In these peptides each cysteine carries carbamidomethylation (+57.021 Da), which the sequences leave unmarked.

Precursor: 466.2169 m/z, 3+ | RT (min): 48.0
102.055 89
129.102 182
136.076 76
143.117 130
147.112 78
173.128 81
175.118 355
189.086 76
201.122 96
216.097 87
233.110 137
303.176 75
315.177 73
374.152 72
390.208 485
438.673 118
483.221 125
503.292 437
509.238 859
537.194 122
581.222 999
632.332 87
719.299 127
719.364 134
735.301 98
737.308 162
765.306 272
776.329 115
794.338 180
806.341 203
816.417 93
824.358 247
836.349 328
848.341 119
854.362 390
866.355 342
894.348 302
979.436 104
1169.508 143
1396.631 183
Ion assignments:
  175.118 y(1)
  303.176 y(2)
  390.208 y(3)
  503.292 y(4)
  632.332 y(5)
  719.364 y(6)
  816.417 y(7)
  1169.508 y(10)
  581.222 b(6)
  765.306 b(8)
  894.348 b(9)
  737.308 a(8)
  866.355 a(9)
  1396.631 precursor
  173.128 int. TV-CO
  201.122 int. TV
  216.097 int. SQ
  102.055 imm E
Top hit: GGITVDPSELSQR + a calcium ion in place of two protons (+37.947 Da) (site open)
ID confidence: very likely, 90%
Next best: none close
Neutral mass: 1395.629 Da

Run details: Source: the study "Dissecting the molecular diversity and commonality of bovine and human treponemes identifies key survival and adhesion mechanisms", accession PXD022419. Recorded for this sample: material: cell pellet. The sample was digested using trypsin. The instrument in this experiment was Q Exactive.